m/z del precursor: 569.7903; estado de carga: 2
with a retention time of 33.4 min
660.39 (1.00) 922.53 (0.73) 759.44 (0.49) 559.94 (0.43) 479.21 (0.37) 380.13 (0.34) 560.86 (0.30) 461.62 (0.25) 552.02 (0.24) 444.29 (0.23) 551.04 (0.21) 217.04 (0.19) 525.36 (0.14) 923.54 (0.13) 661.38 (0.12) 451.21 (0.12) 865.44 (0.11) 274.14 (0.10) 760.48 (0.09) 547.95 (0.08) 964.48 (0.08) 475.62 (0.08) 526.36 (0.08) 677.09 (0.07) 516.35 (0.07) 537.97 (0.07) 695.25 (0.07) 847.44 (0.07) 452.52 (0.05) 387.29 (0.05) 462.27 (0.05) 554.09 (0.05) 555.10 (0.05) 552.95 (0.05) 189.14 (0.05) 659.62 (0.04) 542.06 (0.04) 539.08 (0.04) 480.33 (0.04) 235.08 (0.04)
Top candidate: SEYVSEGIVR
Confidence in the match: near certain, 99%
Other contenders: -
PTMs: none; Elemental formula: C49H79N13O18; Theoretical neutral mass: 1137.5666 Da; Matched intensity: 68%; Bond coverage: 7 of 9; Neutral mass: 1137.566 Da
Ion assignments: {"660.39": "y6", "922.53": "y8", "759.44": "y7", "479.21": "b4", "380.13": "b3", "461.62": "y8 2+", "444.29": "y4", "217.04": "b2", "923.54": "y8 iso1", "661.38": "y6 iso1", "451.21": "a4", "865.44": "b8", "274.14": "y2", "760.48": "y7 iso1", "964.48": "b9", "695.25": "b6", "847.44": "b8-H2O", "387.29": "y3", "189.14": "a2", "480.33": "b4 iso1"}

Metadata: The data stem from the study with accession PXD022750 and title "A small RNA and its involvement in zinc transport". Sample: Haloferax volcanii. Sample details: strain: H66; genotype: wild type; material: cells; extract: cytosolic fraction; medium: Hv-Ca medium with uracil; time: exponential phase (OD650 0.6-0.74). enzyme=trypsin. Note that the data were acquired on LTQ Orbitrap Velos with CID fragmentation. Fragments were measured at unit resolution, so match them within 0.5 m/z.